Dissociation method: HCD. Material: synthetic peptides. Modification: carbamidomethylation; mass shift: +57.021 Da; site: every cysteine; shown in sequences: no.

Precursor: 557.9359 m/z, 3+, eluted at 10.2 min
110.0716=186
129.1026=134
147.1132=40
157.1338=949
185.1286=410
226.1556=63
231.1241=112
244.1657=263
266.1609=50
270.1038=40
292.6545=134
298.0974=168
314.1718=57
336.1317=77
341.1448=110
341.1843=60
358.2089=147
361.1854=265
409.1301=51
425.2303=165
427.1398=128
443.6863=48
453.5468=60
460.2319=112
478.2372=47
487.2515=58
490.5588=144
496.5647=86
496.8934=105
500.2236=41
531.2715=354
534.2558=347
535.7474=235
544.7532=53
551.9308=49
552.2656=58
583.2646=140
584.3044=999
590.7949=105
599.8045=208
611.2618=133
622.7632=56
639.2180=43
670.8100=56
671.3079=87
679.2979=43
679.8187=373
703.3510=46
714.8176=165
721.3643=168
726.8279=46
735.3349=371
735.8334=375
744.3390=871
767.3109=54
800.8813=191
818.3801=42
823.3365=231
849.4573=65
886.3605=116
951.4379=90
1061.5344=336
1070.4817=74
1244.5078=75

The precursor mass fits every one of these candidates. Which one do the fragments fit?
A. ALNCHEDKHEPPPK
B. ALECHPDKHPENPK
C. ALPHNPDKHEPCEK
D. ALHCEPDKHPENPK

Option B.

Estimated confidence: confident, 99%
Fragment assignments: 110.0716 = imm. H, 129.1026 = y_1-H2O, 147.1132 = y_1, 157.1338 = a_2, 185.1286 = b_2, 226.1556 = y_2-H2O, 244.1657 = y_2, 266.1609 = internal KH, 270.1038 = internal CH-CO, 292.6545 = y_5^2+, 298.0974 = internal CH, 314.1718 = b_3, 341.1448 = internal PEN, 341.1843 = y_3-NH3, 358.2089 = y_3, 361.1854 = y_6^2+, 409.1301 = internal ECH-H2O, 425.2303 = y_7^2+, 427.1398 = internal ECH, 453.5468 = y_11^3+, 487.2515 = y_4, 496.5647 = y_12^3+, 531.2715 = y_9^2+, 534.2558 = y_13^3+, 535.7474 = b_9-H2O^2+, 544.7532 = b_9^2+, 551.9308 = prec-H2O^3+, 552.2656 = prec-NH3^3+, 583.2646 = a_5, 584.3044 = y_5, 590.7949 = y_10-H2O^2+, 599.8045 = y_10^2+, 611.2618 = b_5, 670.8100 = y_11-H2O^2+, 671.3079 = y_11-NH3^2+, 679.8187 = y_11^2+, 703.3510 = y_6-H2O, 714.8176 = b_12^2+, 721.3643 = y_6, 735.3349 = y_12-H2O^2+, 735.8334 = y_12-NH3^2+, 744.3390 = y_12^2+, 800.8813 = y_13^2+, 823.3365 = b_7, 849.4573 = y_7, 951.4379 = b_8, 1061.5344 = y_9, 1070.4817 = b_9-H2O